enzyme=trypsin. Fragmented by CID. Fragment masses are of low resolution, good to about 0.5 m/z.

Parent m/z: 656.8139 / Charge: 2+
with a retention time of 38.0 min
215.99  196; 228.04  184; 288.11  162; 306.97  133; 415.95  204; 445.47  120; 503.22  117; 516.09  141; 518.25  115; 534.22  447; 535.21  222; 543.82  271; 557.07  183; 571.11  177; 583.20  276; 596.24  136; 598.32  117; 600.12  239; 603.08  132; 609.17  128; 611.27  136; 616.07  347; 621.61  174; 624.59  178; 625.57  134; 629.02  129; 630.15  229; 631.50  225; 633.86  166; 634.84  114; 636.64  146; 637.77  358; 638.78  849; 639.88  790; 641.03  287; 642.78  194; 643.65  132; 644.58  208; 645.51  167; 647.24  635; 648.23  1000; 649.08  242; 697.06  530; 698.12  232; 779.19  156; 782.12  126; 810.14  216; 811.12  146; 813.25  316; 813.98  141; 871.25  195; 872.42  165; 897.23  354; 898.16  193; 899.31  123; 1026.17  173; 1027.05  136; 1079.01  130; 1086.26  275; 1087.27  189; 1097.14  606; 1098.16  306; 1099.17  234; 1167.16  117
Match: SQAESLYNLC(cam)K
Posterior probability: 75%
Other candidates: SQAESIYNLC(cam)K 20%
The I/L forms fit the peaks equally well.
Neutral mass: 1311.613 Da
Annotated peaks for the first candidate:
215.99	b2
306.97	y2
415.95	b4
516.09	y4-18
534.22	y4
616.07	b6
697.06	y5
698.12	y5 iso1
779.19	b7
810.14	y6
811.12	y6 iso1
897.23	y7
898.16	y7 iso1
1026.17	y8
1027.05	y8 iso1
1097.14	y9
1098.16	y9 iso1